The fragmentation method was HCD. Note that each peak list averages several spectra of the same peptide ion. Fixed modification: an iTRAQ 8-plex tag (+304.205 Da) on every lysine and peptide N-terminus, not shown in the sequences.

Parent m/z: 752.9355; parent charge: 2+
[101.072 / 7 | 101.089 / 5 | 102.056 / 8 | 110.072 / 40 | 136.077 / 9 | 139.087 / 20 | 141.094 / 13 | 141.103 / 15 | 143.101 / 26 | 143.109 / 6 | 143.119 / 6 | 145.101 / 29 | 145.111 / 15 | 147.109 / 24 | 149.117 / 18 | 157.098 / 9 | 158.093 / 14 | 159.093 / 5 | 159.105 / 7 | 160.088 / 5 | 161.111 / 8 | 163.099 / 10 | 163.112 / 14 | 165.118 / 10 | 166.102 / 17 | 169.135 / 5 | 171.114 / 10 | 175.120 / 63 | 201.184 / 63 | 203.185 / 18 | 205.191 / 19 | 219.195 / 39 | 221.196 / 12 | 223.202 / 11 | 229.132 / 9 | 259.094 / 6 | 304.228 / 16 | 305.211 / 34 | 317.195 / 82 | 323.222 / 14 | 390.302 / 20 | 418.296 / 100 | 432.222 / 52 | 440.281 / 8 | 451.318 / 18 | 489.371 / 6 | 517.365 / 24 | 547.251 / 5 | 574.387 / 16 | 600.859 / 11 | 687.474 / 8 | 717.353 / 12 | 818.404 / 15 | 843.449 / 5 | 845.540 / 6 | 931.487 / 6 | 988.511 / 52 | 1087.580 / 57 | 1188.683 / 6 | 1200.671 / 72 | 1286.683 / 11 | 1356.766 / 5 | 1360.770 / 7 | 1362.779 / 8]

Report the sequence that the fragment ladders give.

The precursor, m/z 752.9355 with charge state 2+, has neutral mass 1503.856 Da.

Series: y; read from: C-terminus; start: water plus a proton (19.018):
y1 175.120: +156.102 = R
y3 317.195: +142.075 = a gap consistent with A + A
y4 432.222: +115.027 = D
y5 547.251: +115.029 = D
y7 717.353: +170.102 = a gap consistent with A + V, or G + L/I
y8 818.404: +101.051 = T
y9 931.487: +113.083 = L/I
y10 988.511: +57.024 = G
y11 1087.580: +99.069 = V
Difference between MH+ and the last y ion: 417.28 = L/I with the terminal +304.21

b ladder as read from the N-terminus, with a proton (1.007) as the base:
b1 418.296: +417.289 = L/I with the terminal +304.21
b2 517.365: +99.069 = V
b3 574.387: +57.022 = G
b4 687.474: +113.087 = L/I
b6 845.540: +158.066 = a gap consistent with A + S, or G + T
b 1188.683: +343.143 = a gap, not read here
Remaining mass between the last b ion and MH+ - H2O: 298.17 = a gap, not read here

Across the two ladders, b 845.540 to the complement of y 717.353: 57.02 = G
Across the two ladders, b 845.540 to the complement of y 547.251: 113.08 = L/I

From these steps alone: LVGLTGLDD(142.075 Da)R. L stands for leucine or isoleucine, which have the same mass.

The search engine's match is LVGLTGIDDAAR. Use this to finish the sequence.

142.075: AA, 142.074 by calculation
Whole peptide: calculated 1503.856 Da, measured 1503.856.

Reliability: 99%
Peak assignments: internal-GL-CO 143.119, internal-VG 157.098, y1-NH3 158.093, internal-GL 171.114, y1 175.120, y2-NH3 229.132, whole tag 305.211, y3 317.195, a1 390.302, b1 418.296, y4 432.222, a2 489.371, b2 517.365, y5 547.251, b3 574.387, b4 687.474, y7 717.353, y8 818.404, b6 845.540, y9 931.487, y10 988.511, y11 1087.580, b9 1188.683